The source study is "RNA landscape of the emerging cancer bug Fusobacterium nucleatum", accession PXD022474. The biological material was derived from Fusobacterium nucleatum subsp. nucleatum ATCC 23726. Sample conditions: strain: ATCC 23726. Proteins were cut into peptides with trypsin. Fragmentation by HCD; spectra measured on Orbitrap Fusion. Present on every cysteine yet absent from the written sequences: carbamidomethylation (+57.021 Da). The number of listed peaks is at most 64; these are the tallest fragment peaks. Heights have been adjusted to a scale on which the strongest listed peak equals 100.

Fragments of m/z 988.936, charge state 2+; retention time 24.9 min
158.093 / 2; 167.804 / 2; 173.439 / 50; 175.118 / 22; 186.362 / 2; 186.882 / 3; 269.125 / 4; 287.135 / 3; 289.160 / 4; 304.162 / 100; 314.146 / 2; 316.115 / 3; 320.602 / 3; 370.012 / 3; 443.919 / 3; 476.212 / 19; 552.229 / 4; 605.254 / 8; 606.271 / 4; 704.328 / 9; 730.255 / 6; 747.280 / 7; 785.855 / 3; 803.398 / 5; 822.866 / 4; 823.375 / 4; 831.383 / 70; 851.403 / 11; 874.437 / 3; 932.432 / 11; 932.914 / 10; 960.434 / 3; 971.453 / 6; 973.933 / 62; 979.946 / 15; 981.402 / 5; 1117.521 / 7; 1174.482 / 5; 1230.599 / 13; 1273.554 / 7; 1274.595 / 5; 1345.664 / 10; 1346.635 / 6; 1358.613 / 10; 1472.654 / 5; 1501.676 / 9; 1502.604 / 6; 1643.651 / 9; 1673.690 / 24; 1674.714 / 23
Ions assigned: y1-NH3 158.093; y1 175.118; y2-NH3 287.135; y2 304.162; b3 316.115; y4 476.212; b9++ 552.229; y5 605.254; y6 704.328; b6-NH3 730.255; b6 747.280; y7 803.398; y14-NH3++ 822.866; y14-NH3++ 13C 823.375; y14++ 831.383; y8 874.437; y9-NH3 971.453; prec-H2O++ 979.946; y10 1117.521; b10 1174.482; y11 1230.599; b11 1273.554; b13 1501.676; b15 1673.690
Peptide call: [Delta:H(2)C(2)]-SSDCRDLENAVVEGDER
Confidence: 85%
Modifications: an acetaldehyde adduct on the N-terminus; Calculated monoisotopic mass: 1975.8541 Da; Intensity explained: 58%; Protein match: Acetate kinase (ackA, Q8RED7); Protein positions: 281-297; Protein's organism: Fusobacterium nucleatum; Observed mass: 1975.857 Da